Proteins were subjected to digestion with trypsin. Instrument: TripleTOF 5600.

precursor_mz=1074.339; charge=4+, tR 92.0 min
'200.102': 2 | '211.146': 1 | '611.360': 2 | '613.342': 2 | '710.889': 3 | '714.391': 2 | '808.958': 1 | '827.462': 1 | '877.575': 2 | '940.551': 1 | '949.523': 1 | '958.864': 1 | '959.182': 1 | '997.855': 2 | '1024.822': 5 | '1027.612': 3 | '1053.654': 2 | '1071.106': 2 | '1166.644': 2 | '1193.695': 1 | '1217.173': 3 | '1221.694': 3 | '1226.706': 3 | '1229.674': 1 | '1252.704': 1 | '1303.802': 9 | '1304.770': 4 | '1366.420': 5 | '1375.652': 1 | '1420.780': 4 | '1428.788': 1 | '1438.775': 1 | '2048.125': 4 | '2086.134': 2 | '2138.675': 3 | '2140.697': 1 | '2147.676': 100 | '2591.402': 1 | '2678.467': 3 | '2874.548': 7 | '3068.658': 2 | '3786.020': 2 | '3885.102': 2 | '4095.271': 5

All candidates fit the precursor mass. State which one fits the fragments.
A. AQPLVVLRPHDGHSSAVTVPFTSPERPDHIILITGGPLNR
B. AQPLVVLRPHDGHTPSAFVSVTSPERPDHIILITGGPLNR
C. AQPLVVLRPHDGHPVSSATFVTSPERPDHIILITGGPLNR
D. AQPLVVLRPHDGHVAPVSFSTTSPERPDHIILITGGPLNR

Answer: C

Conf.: 99%
Peak identities:
200.102 b2
613.342 y6
710.889 b13^2
714.391 y7
808.958 b15^2
827.462 y8
877.575 b8
940.551 y9
949.523 y17^2
958.864 y27^3
997.855 b28^3
1053.654 y10
1166.644 y21^2
1217.173 y22^2
1226.706 b11
1229.674 y34^3
1252.704 y23^2
1303.802 y12
1420.780 b13
1428.788 y27-H2O^2
1438.775 b27^2
2048.125 y38^2
2086.134 y19
2147.676 precursor^2
2591.402 y24
2678.467 y25
2874.548 y27
3068.658 y29
3786.020 y35
3885.102 y36
4095.271 y38